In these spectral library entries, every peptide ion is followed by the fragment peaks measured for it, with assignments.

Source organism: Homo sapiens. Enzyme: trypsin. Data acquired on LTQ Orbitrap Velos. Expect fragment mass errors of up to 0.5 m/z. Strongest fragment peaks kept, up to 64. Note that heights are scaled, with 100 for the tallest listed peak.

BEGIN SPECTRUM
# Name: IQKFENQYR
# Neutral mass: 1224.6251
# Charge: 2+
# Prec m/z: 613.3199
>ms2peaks
  208.1; 3
  225.1; 6 = b2-17
  226.2; 2
  239.1; 2
  240.1; 2
  242.1; 17 = b2
  243.1; 1
  338.2; 5 = y2
  353.2; 1
  370.2; 5 = b3
  405.2; 1
  421.3; 1
  432.2; 1
  466.2; 5 = y3
  484.3; 10
  492.9; 100 = y7^2+
  499.3; 4 = b4-18
  517.3; 14 = b4
  548.0; 37
  548.7; 9
  556.9; 20 = y8^2+
  562.4; 7
  580.3; 20 = y4
  595.9; 36
  604.6; 20 = p-18^2+
  605.3; 6
  646.3; 6 = b5
  647.3; 2 = b5 isotope
  691.4; 1
  692.3; 1
  709.3; 36 = y5
  710.3; 11 = y5 isotope
  735.0; 4
  760.3; 2 = b6
  761.5; 1
  772.3; 3
  773.3; 1
  797.8; 1
  838.3; 1
  839.4; 2
  840.4; 1
  841.4; 3
  842.4; 1
  856.4; 87 = y6
  857.4; 33 = y6 isotope
  888.5; 2 = b7
  950.4; 2
  967.4; 3 = y7-17
  968.5; 2 = y7-17 isotope
  984.5; 64 = y7
  985.5; 31 = y7 isotope
  1051.5; 2 = b8
  1052.5; 1 = b8 isotope
END SPECTRUM
Match probability: 99%